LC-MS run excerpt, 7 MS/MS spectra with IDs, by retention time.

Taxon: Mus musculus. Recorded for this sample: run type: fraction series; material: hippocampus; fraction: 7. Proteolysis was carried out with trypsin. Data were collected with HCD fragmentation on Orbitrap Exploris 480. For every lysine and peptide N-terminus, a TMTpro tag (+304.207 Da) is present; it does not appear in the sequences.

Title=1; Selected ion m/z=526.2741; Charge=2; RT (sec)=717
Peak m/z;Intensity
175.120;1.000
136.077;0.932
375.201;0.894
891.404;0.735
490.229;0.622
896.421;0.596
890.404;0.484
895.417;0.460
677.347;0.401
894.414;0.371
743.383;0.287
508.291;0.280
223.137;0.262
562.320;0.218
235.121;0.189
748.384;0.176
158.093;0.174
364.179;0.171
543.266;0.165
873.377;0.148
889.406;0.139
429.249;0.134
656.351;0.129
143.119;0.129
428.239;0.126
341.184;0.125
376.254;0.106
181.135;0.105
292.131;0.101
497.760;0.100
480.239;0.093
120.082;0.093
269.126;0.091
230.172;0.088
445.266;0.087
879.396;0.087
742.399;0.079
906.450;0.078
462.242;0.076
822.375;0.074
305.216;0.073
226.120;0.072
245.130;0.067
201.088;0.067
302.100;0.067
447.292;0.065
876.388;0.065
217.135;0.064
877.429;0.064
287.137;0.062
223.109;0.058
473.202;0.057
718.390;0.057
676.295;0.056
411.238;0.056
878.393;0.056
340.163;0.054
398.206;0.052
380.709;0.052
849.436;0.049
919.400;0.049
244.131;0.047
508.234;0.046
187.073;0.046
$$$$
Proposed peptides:
- AADDAER (confident, 99%)
Formula: C36[13C]7H71N11[15N]2O17
Backbone bonds with an ion: 6 of 6
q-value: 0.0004
Source protein: Casein kinase I isoform delta (Csnk1d, Q9DC28)
Stretches of unproven order: none
Peaks accounted for: y1-NH3 at 158.093, y1 at 175.120, y2-NH3 at 287.137, int. ADD at 302.100, tag ion at 305.216, y3 at 375.201, b1 at 376.254, b2 at 447.292, y4-NH3 at 473.202, y4 at 490.229, b3 at 562.320, y6 at 676.295, b4 at 677.347, b5 at 748.384, a6 at 849.436, b6 at 877.429

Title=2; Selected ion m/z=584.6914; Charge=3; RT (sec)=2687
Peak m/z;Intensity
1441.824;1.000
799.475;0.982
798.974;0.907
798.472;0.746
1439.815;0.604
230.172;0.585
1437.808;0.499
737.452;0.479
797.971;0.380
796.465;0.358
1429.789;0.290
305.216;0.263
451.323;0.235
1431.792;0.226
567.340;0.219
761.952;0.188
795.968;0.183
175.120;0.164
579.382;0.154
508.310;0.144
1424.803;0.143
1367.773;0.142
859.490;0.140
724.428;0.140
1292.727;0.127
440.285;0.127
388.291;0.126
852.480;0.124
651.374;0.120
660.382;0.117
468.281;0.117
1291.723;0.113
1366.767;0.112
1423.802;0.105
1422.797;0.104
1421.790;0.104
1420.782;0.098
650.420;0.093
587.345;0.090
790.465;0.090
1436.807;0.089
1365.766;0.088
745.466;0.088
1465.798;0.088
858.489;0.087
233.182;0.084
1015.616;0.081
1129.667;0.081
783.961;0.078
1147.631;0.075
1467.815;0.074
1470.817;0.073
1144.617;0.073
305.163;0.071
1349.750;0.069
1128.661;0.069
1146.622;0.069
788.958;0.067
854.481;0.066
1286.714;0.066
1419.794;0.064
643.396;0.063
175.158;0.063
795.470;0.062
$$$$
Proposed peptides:
- YKDSAQK (fairly confident, 90%)
Formula: C60[13C]21H133N13[15N]6O22
Backbone bonds with an ion: 6 of 6
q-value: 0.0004
Source protein: Sodium/potassium-transporting ATPase subunit beta-1 (Atp1b1, P14094)
Stretches of unproven order: none
Peaks accounted for: tag ion at 305.216, a1 at 440.285, y1 at 451.323, b1 at 468.281, b3++ at 508.310, y2 at 579.382, b5++ at 587.345, y3 at 650.420, b6++ at 651.374, y4 at 737.452, y5 at 852.480, b3 at 1015.616

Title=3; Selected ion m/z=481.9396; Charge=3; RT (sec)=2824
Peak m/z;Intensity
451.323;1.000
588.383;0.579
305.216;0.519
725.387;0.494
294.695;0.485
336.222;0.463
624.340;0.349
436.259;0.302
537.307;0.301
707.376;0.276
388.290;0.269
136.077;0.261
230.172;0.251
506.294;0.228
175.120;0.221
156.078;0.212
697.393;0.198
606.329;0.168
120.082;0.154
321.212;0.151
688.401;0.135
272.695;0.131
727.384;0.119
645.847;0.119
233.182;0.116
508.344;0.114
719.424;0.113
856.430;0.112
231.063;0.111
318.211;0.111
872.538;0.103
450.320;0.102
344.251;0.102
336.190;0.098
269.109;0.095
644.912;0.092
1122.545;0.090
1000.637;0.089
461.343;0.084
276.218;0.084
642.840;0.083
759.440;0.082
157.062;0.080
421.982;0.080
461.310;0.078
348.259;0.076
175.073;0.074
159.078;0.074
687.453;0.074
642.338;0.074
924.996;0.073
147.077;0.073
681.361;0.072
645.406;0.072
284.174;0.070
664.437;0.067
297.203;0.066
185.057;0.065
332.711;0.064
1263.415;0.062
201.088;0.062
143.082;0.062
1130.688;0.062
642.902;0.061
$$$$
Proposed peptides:
- MTSTMHK (confident, 99%)
Formula: C49[13C]14H108N12[15N]4O17S2
Backbone bonds with an ion: 6 of 6
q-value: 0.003
Source protein: MKIAA4127 protein (Bltp3a, Q570Z6)
Stretches of unproven order: none
Peaks accounted for: y2++ at 294.695, tag ion at 305.216, b1 at 436.259, y1 at 451.323, b2 at 537.307, y2 at 588.383, b3-H2O at 606.329, b3 at 624.340, a4 at 697.393, b4-H2O at 707.376, y3 at 719.424, b4 at 725.387, b5 at 856.430

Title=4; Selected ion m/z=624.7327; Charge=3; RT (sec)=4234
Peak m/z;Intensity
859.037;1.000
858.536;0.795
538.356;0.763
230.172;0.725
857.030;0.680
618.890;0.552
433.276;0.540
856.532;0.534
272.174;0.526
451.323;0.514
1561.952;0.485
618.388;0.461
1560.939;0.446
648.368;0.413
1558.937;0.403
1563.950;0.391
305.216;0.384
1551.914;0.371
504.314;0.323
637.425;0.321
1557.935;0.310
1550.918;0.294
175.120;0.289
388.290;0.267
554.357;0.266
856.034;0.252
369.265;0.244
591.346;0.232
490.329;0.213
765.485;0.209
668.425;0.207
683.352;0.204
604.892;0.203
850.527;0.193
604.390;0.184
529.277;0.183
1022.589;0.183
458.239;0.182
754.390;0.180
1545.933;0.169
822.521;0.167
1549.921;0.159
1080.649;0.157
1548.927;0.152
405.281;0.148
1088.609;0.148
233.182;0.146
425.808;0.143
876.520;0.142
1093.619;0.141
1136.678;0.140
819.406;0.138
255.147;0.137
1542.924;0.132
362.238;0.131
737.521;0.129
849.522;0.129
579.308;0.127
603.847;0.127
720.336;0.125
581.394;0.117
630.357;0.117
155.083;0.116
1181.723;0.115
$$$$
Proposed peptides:
- KIEQQVSK (confident, 99%)
Formula: C65[13C]21H149N15[15N]6O23
Backbone bonds with an ion: 7 of 7
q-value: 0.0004
Source protein: Sphingosine-1-phosphate lyase 1 (Sgpl1, Q8R0X7)
Stretches of unproven order: none
Peaks accounted for: tag ion at 305.216, b1++ at 369.265, b2++ at 425.808, y1 at 451.323, b3++ at 490.329, y2 at 538.356, b4++ at 554.357, b5++ at 618.388, b5++ M+1 at 618.890, y3 at 637.425, b1 at 737.521, y4 at 765.485, y5-NH3 at 876.520, y6 at 1022.589

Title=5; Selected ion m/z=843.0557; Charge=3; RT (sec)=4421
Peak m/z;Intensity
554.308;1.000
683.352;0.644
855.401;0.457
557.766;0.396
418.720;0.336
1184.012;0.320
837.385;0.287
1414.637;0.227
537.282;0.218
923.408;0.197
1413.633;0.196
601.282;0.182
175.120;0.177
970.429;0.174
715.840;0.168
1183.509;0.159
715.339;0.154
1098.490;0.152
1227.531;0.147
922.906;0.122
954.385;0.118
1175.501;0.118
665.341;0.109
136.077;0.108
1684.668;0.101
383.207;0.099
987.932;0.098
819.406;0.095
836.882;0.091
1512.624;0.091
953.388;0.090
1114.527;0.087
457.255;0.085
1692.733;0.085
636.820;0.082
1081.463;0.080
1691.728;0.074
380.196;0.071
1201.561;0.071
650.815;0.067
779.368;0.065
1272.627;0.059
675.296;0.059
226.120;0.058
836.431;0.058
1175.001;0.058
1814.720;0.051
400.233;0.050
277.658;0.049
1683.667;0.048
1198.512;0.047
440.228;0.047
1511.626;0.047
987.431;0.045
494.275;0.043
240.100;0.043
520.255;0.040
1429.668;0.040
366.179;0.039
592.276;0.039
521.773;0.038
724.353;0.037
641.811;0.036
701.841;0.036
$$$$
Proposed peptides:
- MREDYDSVEQDGDEPGPQR (confident, 99%)
Formula: C97[13C]7H160N28[15N]2O41S
Backbone bonds with an ion: 12 of 18
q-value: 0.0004
Source protein: RNA-binding protein 8A (Rbm8a, Q9CWZ3)
Stretches of unproven order: M1-D4, Y5-D6, G12-D13, P17-Q18
Peaks accounted for: imm Y at 136.077, y1 at 175.120, int. PQ at 226.120, y5++ at 277.658, int. PGPQ at 380.196, y3-NH3 at 383.207, y3 at 400.233, b4++ at 418.720, y4-NH3 at 440.228, y4 at 457.255, y5-NH3 at 537.282, y5 at 554.308, b6++ at 557.766, b7-H2O++ at 592.276, b7++ at 601.282, b8-H2O++ at 641.811, b8++ at 650.815, y6-H2O at 665.341, y6 at 683.352, b9++ at 715.339, b9++ M+1 at 715.840, b10++ at 779.368, b4-NH3 at 819.406, b4 at 836.431, b11++ at 836.882, p-NH3+++ at 837.385, y8 at 855.401, b13++ at 922.906, b13++ M+1 at 923.408, y9 at 970.429, b14++ at 987.431, b14++ M+1 at 987.932, y10-NH3 at 1081.463, y10 at 1098.490, b6 at 1114.527, b7 at 1201.561, y11 at 1227.531, y13 at 1413.633, y13 M+1 at 1414.637, b9 at 1429.668, y14-NH3 at 1511.626, y15 at 1691.728, y15 M+1 at 1692.733

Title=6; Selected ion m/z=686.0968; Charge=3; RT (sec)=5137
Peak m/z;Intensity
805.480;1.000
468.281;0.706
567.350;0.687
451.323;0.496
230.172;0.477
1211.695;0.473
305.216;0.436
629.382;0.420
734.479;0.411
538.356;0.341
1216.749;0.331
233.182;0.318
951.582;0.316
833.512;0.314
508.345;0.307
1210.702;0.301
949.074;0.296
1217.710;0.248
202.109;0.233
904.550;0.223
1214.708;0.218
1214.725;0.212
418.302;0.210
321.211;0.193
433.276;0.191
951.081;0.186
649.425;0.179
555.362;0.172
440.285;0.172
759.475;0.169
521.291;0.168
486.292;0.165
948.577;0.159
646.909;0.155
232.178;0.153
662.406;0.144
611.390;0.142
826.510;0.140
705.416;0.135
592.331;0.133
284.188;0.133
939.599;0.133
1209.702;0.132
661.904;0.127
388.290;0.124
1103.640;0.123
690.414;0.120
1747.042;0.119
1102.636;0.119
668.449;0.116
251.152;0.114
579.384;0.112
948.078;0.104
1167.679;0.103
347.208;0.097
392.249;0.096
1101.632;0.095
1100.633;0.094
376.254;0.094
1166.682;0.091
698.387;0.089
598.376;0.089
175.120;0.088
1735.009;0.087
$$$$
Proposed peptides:
- TDALGKQPVSK (fairly confident, 90%)
Formula: C73[13C]21H161N17[15N]6O26
Backbone bonds with an ion: 6 of 10
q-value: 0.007
Source protein: ATP synthase mitochondrial F1 complex assembly factor 1 (Atpaf1, Q811I0)
Stretches of unproven order: T1-D2, G5-Q7, P8-V9
Peaks accounted for: tag ion at 305.216, y1 at 451.323, b2 at 521.291, y2 at 538.356, b3 at 592.331, b7++ at 661.904, b7++ M+1 at 662.406, b4 at 705.416, y4 at 734.479

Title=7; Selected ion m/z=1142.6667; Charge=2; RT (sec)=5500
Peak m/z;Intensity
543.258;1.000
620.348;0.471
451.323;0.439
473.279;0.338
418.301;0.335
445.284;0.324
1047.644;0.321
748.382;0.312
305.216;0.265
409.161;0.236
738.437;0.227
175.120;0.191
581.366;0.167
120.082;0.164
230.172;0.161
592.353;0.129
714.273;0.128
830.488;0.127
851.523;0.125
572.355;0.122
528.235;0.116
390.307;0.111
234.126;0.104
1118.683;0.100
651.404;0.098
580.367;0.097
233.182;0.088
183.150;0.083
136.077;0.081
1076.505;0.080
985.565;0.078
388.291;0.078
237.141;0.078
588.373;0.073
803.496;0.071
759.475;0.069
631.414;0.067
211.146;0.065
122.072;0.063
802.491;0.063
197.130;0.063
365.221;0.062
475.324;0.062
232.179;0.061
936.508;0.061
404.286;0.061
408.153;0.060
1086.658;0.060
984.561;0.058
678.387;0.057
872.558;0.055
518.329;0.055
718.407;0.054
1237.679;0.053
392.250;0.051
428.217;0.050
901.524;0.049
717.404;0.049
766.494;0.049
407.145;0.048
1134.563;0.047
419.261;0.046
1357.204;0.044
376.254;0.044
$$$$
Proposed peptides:
- NVIQLVDVLYNEEK (fairly confident, 90%)
Formula: C91[13C]14H172N20[15N]4O31
Backbone bonds with an ion: 8 of 13
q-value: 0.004
Stretches of unproven order: V6-D7, V8-E12
Peaks accounted for: imm Y at 136.077, tag ion at 305.216, b1 at 419.261, y1 at 451.323, b2 at 518.329, y2 at 580.367, b3 at 631.414, b4 at 759.475, b5 at 872.558, b7 at 1086.658